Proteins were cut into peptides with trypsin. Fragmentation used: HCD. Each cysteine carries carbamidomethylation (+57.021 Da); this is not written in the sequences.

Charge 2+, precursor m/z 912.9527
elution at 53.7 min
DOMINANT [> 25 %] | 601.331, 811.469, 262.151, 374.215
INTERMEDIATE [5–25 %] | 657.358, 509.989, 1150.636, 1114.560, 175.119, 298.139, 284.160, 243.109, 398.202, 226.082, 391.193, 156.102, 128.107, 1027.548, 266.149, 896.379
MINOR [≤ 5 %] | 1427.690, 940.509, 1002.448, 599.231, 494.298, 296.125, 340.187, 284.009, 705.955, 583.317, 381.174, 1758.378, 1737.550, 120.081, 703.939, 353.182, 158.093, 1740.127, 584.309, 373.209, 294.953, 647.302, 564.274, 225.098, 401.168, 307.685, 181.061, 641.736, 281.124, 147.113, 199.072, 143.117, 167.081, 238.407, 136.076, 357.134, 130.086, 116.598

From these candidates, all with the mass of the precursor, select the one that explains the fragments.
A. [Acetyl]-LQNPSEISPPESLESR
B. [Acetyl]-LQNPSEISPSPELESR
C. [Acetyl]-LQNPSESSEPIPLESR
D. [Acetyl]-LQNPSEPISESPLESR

Result: C, [Acetyl]-LQNPSESSEPIPLESR. Totals of matched b and y ions: 8 for A, 8 for B, 11 for C and 9 for D.

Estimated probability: 0.99
What each peak is: 128.107 [a1], 156.102 [b1], 158.093 [y1-NH3], 175.119 [y1], 243.109 [QN internal], 262.151 [y2], 266.149 [b2-H2O], 284.160 [b2], 340.187 [EPI internal], 381.174 [b3-NH3], 391.193 [y3], 398.202 [b3], 401.168 [PSES internal], 564.274 [b5-H2O], 583.317 [y5-H2O], 584.309 [y5-NH3], 601.331 [y5], 811.469 [y7], 940.509 [y8], 1027.548 [y9], 1427.690 [y13]